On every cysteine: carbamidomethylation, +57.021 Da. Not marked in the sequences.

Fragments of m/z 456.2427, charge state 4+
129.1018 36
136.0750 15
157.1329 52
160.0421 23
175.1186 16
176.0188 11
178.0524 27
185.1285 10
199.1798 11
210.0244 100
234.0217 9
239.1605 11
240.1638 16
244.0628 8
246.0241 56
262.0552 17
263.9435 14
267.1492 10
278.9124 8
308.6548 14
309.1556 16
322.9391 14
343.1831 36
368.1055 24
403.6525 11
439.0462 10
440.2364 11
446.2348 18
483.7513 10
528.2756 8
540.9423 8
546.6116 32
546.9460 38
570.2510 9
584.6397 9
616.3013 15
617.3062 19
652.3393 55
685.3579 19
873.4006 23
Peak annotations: 652.3393 y5 | 440.2364 y8²⁺ | 483.7513 y9²⁺ | 546.6116 y15³⁺ | 185.1285 b2 | 129.1018 y1-H2O | 157.1329 a2 | 528.2756 internal ERLE | 136.0750 imm(Y) | 546.9460 y15³⁺ M+1
Suggested sequence: AIERLEGSSGGIGERYK
Probability correct: 0.90
Mods: none | Molecular formula: C77H128N24O27 | Monoisotopic mass: 1820.9381 Da | Precursor mass error: +2.0 ppm | Bonds covered: 4 of 16 | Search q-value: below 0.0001 | Neutral mass: 1820.942 Da | Residues the ladder does not order: A1-I2, E3-S8, G10-I12, G13-K17

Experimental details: The study's record names Homo sapiens and Mus musculus. enzyme=trypsin. What were the spectra measured on? Q Exactive.